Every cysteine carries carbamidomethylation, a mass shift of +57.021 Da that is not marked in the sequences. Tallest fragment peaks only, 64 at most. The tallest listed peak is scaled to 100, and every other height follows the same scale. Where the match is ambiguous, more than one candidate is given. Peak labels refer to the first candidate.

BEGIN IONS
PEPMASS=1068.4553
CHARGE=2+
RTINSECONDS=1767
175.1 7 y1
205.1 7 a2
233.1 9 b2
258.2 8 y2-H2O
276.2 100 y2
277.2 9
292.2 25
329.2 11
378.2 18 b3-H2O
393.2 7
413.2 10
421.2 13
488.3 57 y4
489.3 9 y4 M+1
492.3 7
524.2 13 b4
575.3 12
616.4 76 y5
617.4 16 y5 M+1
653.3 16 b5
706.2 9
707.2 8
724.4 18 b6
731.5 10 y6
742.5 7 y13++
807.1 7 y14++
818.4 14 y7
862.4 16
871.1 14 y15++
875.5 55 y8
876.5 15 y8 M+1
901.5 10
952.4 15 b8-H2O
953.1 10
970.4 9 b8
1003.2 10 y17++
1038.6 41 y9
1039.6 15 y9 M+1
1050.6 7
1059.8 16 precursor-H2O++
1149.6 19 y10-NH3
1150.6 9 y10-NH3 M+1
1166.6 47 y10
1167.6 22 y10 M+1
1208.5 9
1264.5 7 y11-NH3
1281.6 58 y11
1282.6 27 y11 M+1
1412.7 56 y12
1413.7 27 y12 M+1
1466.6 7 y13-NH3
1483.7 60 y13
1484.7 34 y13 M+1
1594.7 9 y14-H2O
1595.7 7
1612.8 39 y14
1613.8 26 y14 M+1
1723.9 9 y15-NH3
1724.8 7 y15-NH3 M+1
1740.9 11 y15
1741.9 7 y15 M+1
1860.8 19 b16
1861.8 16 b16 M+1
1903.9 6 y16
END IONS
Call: MTYQEAMDQYGSDKPDTR - 99%
Formula: C88H134N24O34S2 | Calculated monoisotopic mass: 2134.8936 Da | Error: +1.2 ppm | Explained intensity: 87% | Order not fixed by the main ion series: P15-D16

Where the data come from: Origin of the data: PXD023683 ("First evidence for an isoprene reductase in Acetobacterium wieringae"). Sample details: organism: enrichment culture (Acetobacterium wieringae and Comamonas sp.); material: cells; medium: H2/bicarbonate minimal medium; treatment: isoprene; time: 10 days. The peptides result from digestion with trypsin. The peptide ions were fragmented by HCD; the mass spectrometer was Orbitrap Fusion Lumos. Fragment masses are of low resolution, good to about 0.5 m/z.